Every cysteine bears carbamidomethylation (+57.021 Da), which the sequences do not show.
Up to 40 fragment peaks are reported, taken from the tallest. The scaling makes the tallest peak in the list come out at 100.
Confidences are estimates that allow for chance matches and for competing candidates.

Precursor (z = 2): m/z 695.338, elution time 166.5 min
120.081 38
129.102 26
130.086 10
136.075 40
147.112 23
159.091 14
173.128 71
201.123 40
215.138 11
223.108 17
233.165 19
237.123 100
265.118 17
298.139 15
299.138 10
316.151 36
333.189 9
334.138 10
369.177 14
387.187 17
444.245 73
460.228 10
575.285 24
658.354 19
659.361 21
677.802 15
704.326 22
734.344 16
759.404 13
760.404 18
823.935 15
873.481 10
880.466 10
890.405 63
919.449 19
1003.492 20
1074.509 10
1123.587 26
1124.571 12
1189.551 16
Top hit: SLDALWEMPAEK
Confidence: secure, 99%
Modifications: none | Source protein: CAAX prenyl protease 1 homolog (ZMPSTE24, O75844) | Species: Homo sapiens | Neutral mass: 1388.661 Da
Peaks accounted for:
- 147.112: y1
- 444.245: y4
- 575.285: y5
- 704.326: y6
- 890.405: y7
- 1003.492: y8
- 1189.551: y10
- 201.123: b2
- 316.151: b3
- 387.187: b4
- 129.102: y1-H2O
- 130.086: y1-NH3
- 298.139: b3-H2O
- 369.177: b4-H2O
- 173.128: a2
- 159.091: imm(W)

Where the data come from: Biological source: Homo sapiens. The sample: material: colorectal tissue, microdissected cells (FFPE); clinical group: normal mucosa. Ions fragmented via HCD.